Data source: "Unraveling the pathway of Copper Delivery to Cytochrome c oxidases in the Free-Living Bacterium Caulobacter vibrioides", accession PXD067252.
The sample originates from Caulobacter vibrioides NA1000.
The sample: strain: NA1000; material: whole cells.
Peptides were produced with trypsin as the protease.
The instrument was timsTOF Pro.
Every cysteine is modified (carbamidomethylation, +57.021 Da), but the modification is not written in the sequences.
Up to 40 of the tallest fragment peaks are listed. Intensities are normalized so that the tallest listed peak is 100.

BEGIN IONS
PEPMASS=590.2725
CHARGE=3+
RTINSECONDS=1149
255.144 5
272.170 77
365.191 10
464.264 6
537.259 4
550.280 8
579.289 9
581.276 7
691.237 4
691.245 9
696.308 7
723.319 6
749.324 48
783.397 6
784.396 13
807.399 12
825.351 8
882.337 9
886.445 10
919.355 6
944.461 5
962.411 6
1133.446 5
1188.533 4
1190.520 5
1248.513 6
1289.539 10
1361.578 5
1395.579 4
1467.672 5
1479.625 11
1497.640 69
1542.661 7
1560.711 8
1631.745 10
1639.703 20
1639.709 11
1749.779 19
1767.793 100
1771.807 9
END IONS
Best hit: HAGVVDLDHEDGHDPR (confidence 99%)
Chemical formula: C73H109N25O27
Monoisotopic mass: 1767.7925 Da
Matched intensity: 53%
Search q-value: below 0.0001
Organism: Caulobacter vibrioides
Neutral mass: 1767.796 Da
Stretches of unproven order: G3-V4, L7-D8, G12-D14, P15-R16
Matched peaks: 255.14 = y2-NH3, 272.17 = y2, 365.19 = b4, 464.26 = b5, 537.26 = b10++, 579.29 = b6, 581.28 = y5, 696.31 = y6, 749.32 = b14++, 807.40 = b8, 825.35 = y7, 944.46 = b9, 962.41 = y8, 1188.53 = b11, 1190.52 = y10, 1479.63 = b14-H2O, 1497.64 = b14, 1560.71 = y14, 1631.75 = y15
Likely also present: KPFFCSGCPHNTSTK [z=3] - 784.40 = y7, 1248.51 = y11, 1395.58 = y12, 1639.70 = y14